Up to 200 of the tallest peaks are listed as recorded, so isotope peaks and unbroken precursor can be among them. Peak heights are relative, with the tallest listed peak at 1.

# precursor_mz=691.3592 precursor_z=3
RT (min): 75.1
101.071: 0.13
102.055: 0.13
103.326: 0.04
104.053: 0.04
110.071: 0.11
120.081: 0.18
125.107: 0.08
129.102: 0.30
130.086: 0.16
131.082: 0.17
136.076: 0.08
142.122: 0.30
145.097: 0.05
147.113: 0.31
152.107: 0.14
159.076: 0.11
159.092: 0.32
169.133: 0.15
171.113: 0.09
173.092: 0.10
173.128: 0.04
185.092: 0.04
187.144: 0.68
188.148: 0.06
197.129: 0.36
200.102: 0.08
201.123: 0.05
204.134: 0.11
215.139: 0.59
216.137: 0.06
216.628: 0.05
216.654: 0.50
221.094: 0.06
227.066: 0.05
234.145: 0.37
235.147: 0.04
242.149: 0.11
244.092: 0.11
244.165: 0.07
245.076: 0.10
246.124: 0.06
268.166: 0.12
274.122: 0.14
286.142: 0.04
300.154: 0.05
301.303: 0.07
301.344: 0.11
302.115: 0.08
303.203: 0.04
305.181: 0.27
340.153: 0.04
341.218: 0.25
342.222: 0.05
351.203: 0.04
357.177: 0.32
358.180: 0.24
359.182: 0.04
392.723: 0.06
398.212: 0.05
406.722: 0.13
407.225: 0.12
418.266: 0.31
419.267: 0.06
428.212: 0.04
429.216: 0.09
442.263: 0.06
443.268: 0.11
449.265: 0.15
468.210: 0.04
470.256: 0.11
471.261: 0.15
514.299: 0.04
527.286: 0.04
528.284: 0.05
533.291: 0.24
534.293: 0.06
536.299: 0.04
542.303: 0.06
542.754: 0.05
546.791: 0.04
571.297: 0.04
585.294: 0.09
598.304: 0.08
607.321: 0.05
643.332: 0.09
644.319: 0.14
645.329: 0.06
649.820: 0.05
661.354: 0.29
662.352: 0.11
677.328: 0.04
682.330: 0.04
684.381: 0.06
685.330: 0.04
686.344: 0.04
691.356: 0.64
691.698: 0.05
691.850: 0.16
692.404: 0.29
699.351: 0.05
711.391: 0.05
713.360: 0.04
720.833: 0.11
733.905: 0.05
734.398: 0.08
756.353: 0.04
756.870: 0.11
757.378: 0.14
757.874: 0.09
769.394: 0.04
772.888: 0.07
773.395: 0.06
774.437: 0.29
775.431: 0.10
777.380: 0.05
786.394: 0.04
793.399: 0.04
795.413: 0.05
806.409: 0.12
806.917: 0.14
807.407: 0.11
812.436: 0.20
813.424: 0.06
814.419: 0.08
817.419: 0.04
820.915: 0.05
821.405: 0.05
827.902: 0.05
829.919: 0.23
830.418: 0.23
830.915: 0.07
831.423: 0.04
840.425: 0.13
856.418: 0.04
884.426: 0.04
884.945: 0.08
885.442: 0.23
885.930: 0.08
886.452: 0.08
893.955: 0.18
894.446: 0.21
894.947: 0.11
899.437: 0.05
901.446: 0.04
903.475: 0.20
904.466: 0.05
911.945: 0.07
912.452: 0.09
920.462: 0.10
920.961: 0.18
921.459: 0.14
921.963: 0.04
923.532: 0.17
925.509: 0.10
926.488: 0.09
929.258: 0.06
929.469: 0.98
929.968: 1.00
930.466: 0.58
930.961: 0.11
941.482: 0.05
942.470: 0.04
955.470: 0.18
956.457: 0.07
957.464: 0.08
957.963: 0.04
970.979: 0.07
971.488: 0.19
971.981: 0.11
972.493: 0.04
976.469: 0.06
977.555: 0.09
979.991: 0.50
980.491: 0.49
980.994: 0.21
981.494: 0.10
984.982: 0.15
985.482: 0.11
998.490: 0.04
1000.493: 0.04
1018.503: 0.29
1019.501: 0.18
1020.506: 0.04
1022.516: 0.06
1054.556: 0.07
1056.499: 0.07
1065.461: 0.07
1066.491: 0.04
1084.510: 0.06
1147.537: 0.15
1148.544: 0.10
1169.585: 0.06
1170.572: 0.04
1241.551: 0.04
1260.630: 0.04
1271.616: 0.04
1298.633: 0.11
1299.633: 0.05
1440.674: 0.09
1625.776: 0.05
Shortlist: {"LTAQNRQLEDELQDLASK": "high"}
PTMs: none; Chemical formula: C86H146N26O33; Precursor mass error: +0.6 ppm; Cleavages seen: 17 of 17; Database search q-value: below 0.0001; From protein: Serine/threonine-protein kinase MRCK beta (Cdc42bpb, Q7TT50)
Assignments: y16 2+ 13C (929.968), y16 2+ (929.469), a2 (187.144), p 3+ (691.356), b2 (215.139), y16 2+ 13C2 (930.466), y17 2+ (979.991), y17 2+ 13C (980.491), y2 (234.145), b2-H2O (197.129), LQD internal (357.177), y1 (147.113), y4 (418.266), y1-H2O (129.102), y7 (774.437), y9 (1018.503), y6 (661.354), y3 (305.181), y5 (533.291), y14 2+ (829.919), y15-NH3 2+ (885.442), y14 2+ 13C (830.418), y17 2+ 13C2 (980.994), y8 (903.475), b7 (812.436), y17-NH3 2+ (971.488), y15 2+ (893.955), y9 13C (1019.501), y16-NH3 2+ (920.961), AS-CO internal (131.082), y1-NH3 (130.086), y10 (1147.537), y6-NH3 (644.319), y16-NH3 2+ 13C (921.459), Imm-Q (101.071), b7 2+ (406.722), Imm-E (102.055), b7 2+ 13C (407.225), b3-H2O (268.166), QL internal (242.149), y17-NH3 2+ 13C (971.981), y6 13C (662.352), y16 2+ 13C3 (930.961), QD internal (244.092), b11 (1298.633), AS internal (159.076), b8 (925.509), y16-H2O 2+ (920.462), ED internal (245.076), y10 13C (1148.544), y17 2+ 13C3 (981.494), TA internal (173.092), b10 2+ (585.294), y6-H2O (643.332), AQ internal (200.102), y15-H2O 2+ (884.945), y17-H2O 2+ (970.979), b9 (1054.556), y14 2+ 13C2 (830.915), y13 2+ (772.888), y5 13C (534.293), a2 13C (188.148), b10 (1169.585), y13 2+ 13C (773.395), y2-H2O (216.137), b6 (684.381), y4 13C (419.267), y6-NH3 13C (645.329), y4-NH3 2+ (201.123), TA-CO internal (145.097), b7-NH3 (795.413), y14-NH3 2+ (821.405), b14 2+ (827.902), ED-H2O internal (227.066), b5 (528.284), b11 2+ (649.820), b11 13C (1299.633), y14-H2O 2+ (820.915), b7-NH3 2+ (398.212), DLA internal (300.154), y9-H2O (1000.493), y16-NH3 2+ 13C2 (921.963), y12-NH3 2+ (686.344), y14 2+ 13C3 (831.423), y11 (1260.630), QDLA internal (428.212), y2 13C (235.147), y9 13C2 (1020.506)

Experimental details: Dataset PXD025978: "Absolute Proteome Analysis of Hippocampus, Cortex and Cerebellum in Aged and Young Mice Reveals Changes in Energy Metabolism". The sample derives from Mus musculus. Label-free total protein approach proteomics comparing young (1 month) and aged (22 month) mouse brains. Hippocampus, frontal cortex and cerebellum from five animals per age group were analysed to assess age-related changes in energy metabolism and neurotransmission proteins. Recorded for this sample: strain: C57BL/10J; extract: SDS lysate, MED FASP LysC and trypsin digest. Proteins were subjected to digestion with trypsin. Note that the data were acquired on Q Exactive HF with HCD fragmentation.